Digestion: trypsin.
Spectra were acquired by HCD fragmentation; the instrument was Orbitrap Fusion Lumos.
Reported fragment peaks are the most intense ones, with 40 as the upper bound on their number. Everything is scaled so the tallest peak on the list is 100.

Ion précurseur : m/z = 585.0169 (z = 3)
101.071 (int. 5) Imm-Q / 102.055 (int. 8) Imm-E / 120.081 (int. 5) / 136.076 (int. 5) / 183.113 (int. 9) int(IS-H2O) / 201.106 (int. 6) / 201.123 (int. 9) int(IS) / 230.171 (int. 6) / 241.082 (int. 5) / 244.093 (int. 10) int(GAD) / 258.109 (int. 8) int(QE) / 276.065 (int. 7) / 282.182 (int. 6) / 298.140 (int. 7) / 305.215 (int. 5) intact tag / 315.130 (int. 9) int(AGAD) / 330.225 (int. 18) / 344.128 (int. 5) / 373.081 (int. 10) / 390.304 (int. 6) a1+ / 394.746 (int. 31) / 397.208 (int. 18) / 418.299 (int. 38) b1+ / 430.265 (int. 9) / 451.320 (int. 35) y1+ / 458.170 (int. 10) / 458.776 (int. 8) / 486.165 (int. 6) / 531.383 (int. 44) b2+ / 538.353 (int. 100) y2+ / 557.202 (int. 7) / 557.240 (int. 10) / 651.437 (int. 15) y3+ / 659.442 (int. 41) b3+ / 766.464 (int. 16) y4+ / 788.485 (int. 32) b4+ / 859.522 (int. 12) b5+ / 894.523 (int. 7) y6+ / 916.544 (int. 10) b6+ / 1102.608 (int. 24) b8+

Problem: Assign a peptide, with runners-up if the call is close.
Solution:
  (tmtpro)-ILQEAGADISK(tmtpro) 0.99

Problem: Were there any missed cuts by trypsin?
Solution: None.